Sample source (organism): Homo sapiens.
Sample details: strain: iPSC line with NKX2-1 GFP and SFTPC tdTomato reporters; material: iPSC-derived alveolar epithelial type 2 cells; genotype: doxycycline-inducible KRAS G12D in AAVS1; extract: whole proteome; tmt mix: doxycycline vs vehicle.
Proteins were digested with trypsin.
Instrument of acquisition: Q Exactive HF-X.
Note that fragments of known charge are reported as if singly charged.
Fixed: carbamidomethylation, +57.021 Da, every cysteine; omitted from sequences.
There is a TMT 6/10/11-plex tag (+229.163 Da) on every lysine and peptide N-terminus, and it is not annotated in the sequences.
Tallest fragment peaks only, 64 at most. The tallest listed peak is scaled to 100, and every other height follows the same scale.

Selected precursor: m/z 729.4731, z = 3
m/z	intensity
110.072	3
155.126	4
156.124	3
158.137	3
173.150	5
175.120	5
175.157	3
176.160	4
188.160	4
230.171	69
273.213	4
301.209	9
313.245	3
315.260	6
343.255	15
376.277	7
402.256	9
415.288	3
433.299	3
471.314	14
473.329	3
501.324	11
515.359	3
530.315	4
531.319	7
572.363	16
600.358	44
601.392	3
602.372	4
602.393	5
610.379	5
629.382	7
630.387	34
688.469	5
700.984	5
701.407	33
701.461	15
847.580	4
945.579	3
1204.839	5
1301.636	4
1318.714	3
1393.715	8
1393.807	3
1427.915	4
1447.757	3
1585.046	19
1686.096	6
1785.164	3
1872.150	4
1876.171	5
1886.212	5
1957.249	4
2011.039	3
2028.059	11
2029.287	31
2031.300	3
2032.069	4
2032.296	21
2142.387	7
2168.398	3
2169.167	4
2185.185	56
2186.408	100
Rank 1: ATVTPSPVKGKGK [0.90]
PTMs: only the fixed ones
Calculated monoisotopic mass: 2185.3970 Da
Matched intensity: 38%
Backbone bonds with an ion: 9 of 12
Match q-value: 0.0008
Observed mass: 2185.397 Da
Order not fixed by the main ion series: P5-S6, P7-V8, G10-K11
Explained peaks:
110.072	3	unknown
155.126	4	unknown
156.124	3	unknown
158.137	3	unknown
173.150	5	unknown
175.120	5	unknown
175.157	3	unknown
176.160	4	unknown
188.160	4	unknown
230.171	69	cleaved tag
273.213	4	a1
301.209	9	b1
313.245	3	unknown
315.260	6	unknown
343.255	15	unknown
376.277	7	y1
402.256	9	b2
415.288	3	y2-18
433.299	3	y2
471.314	14	unknown
473.329	3	a3
501.324	11	b3
515.359	3	unknown
530.315	4	unknown
531.319	7	unknown
572.363	16	unknown
600.358	44	unknown
601.392	3	unknown
602.372	4	b4
602.393	5	unknown
610.379	5	unknown
629.382	7	unknown
630.387	34	unknown
688.469	5	unknown
700.984	5	y7(2+)
701.407	33	unknown
701.461	15	unknown
847.580	4	y4
945.579	3	unknown
1204.839	5	y5
1301.636	4	unknown
1318.714	3	unknown
1393.715	8	unknown
1393.807	3	unknown
1427.915	4	unknown
1447.757	3	unknown
1585.046	19	y9
1686.096	6	y10
1785.164	3	y11
1872.150	4	unknown
1876.171	5	unknown
1886.212	5	y12
1957.249	4	unknown
2011.039	3	unknown
2028.059	11	unknown
2029.287	31	unknown
2031.300	3	unknown
2032.069	4	unknown
2032.296	21	unknown
2142.387	7	unknown
2168.398	3	unknown
2169.167	4	unknown
2185.185	56	unknown
2186.408	100	precursor